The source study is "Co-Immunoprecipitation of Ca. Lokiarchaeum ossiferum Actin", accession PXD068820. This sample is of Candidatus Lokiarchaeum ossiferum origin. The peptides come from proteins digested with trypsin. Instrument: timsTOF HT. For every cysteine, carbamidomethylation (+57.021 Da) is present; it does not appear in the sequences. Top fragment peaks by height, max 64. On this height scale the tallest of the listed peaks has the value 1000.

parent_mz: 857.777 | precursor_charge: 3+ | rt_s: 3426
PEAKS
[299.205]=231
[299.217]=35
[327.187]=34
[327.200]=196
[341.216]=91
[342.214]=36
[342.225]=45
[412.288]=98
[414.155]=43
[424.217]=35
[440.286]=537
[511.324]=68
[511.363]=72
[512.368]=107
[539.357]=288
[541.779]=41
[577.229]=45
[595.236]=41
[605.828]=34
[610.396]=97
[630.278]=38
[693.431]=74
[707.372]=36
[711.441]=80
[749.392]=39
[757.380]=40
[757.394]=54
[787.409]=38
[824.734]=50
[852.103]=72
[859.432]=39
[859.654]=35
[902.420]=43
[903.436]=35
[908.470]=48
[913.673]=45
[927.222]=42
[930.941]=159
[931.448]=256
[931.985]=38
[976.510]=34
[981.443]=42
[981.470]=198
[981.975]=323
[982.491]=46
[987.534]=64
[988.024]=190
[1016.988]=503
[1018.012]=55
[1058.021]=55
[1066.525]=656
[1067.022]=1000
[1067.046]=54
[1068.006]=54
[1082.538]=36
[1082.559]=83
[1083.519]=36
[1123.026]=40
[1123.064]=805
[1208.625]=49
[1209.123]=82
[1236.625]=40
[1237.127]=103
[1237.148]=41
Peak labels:
mz,ion
1067.022,y19++ isotope
1123.064,y20++
1066.525,y19++
440.286,b5
1016.988,y18++
981.975,y17++ isotope
539.357,b6
931.448,y16++ isotope
299.205,a4
981.470,y17++
327.200,b4
930.941,y16++
1237.127,y23++ isotope
610.396,b7
341.216,GGII internal
1082.559,y10
711.441,b8
693.431,b8-H2O
511.363,a6
852.103,precursor-NH3+++
1058.021,y19-NH3++
1018.012,b19++
757.394,y7
902.420,y15++
541.779,y10++
1236.625,y23++
424.217,y4
605.828,y11++
Proposed peptide: VGGIIVATGWDEYKPIDGYLGYGK [confident, 99%]
Modifications: none | Explained intensity: 77% | Cleavages seen: 12 of 23 | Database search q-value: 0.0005 | Protein match: CoB--CoM heterodisulfide reductase iron-sulfur subunit A (NEF87_004621, A0ABY6HYB2) | Protein positions: 118-141 | Stretches of unproven order: G2-I4, W10-Y13, P15-D17, G18-Y19, G21-K24